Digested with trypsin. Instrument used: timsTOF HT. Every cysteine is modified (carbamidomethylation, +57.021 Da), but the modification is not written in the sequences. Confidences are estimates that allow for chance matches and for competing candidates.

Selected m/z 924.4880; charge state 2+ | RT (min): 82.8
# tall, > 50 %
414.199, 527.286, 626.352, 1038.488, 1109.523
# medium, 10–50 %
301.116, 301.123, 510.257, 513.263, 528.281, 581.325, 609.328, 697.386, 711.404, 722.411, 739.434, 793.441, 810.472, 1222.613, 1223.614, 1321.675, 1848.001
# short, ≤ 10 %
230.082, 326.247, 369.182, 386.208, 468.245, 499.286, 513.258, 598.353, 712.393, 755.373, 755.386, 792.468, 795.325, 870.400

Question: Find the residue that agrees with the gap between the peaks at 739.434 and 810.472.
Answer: With a residue mass of 71.037, alanine (A) matches the gap of 71.038.

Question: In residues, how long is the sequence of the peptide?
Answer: Its length is 17 residues.

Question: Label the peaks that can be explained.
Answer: 755.37 y6; 870.40 y7; 1038.49 y9; 1109.52 y10; 1222.61 y11; 1321.68 y12; 301.12 b3; 414.20 b4; 527.29 b5; 626.35 b6; 739.43 b7; 810.47 b8; 510.26 b5-NH3; 609.33 b6-NH3; 722.41 b7-NH3; 792.47 b8-H2O; 793.44 b8-NH3; 499.29 a5; 598.35 a6; 1223.61 y11 13C

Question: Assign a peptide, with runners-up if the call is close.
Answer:
1) DNALIVIAPADYSFNPK (prob. 99%)

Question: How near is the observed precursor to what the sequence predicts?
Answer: The computed m/z is 924.4805; the error is therefore +8.1 ppm.